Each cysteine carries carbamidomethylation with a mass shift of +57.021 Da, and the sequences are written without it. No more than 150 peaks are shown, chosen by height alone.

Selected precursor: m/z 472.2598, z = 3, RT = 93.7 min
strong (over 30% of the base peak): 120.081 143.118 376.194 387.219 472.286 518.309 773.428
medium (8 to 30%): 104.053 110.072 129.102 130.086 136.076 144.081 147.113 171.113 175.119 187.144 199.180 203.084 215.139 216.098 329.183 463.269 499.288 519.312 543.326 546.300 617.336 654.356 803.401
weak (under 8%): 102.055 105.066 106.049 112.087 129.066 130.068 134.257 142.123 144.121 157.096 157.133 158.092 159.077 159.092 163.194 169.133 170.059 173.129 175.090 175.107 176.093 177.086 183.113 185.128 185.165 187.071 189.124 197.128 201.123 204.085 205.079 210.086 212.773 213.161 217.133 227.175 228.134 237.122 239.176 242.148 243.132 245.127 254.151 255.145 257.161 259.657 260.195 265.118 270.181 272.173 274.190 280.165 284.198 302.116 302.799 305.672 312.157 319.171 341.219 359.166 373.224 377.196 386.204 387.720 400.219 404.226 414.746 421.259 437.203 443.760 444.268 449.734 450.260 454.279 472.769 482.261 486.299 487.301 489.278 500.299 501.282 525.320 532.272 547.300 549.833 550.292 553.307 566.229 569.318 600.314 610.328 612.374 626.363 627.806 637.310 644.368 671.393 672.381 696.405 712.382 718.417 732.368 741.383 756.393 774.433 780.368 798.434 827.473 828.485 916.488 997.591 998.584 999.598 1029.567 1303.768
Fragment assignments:
112.087  imm. R-NH3
143.118  a(2)
144.121  a(2) 13C
158.092  y(1)-NH3
171.113  b(2)
175.119  y(1)
228.134  int. GIG
242.148  int. AGI
245.127  y(2)-NH3
319.171  y(3)
329.183  int. SQL
359.166  y(4)-NH3
376.194  y(4)
377.196  y(4) 13C
386.204  b(4)
482.261  b(5)-NH3
489.278  y(5)
499.288  b(5)
546.300  y(6)
547.300  y(6) 13C
600.314  y(7)-NH3
612.374  b(6)
617.336  y(7)
732.368  y(8)
798.434  b(8)
803.401  y(9)
916.488  y(10)
1029.567  y(11)
Leading candidate: AVSQLIADAGIGGSR - firm, 99%
Error: -0.0 ppm | Intensity explained: 29% | Bond coverage: 11 of 14 | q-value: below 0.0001 | Taxon: Mus musculus | Neutral mass: 1413.758 Da | Order not fixed by the main ion series: A1-V2, S3-Q4, G13-S14

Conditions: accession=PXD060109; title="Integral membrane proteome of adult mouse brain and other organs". The sample analysed here came from Mus musculus. For digestion, trypsin was used.